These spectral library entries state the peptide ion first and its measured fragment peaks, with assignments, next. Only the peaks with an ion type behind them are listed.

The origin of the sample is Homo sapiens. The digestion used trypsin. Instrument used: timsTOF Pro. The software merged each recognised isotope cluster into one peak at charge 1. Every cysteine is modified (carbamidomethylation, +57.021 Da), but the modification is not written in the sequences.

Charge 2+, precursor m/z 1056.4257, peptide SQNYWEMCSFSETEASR
2111.848:1.00 <parent+>
779.354:0.44 <y7+>
493.204:0.42 <b4+>
1173.489:0.32 <y10+>
593.232:0.26 <int(NYWE)>
679.277:0.24 <b5+>
465.210:0.18 <a4+>
1619.666:0.18 <y13+>
1304.532:0.17 <y11+>
662.251:0.16 <b5-NH3+>
1433.574:0.16 <y12+>
661.270:0.13 <b5-H2O+>
330.137:0.13 <b3+>
216.098:0.12 <b2+>
1013.446:0.11 <y9+>
808.323:0.10 <b6+>
462.233:0.10 <y4+>
926.419:0.10 <y8+>
939.356:0.08 <b7+>
1099.394:0.08 <b8+>
692.325:0.08 <y6+>
475.200:0.05 <b4-H2O+>
Reliability: near certain